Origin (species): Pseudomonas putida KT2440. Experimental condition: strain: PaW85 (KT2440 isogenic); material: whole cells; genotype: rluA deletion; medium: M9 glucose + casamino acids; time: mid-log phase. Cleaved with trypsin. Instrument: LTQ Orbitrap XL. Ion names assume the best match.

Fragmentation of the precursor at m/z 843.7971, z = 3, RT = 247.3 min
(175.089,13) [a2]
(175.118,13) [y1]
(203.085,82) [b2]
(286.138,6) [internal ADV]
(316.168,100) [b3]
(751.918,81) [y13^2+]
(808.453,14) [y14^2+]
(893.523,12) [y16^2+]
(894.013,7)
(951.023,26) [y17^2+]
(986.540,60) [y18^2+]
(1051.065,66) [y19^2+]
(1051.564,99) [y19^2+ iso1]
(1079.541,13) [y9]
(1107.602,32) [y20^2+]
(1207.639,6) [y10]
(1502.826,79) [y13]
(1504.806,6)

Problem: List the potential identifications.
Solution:
* MALLEADVALPVVKDFVNSVKDR, 0.99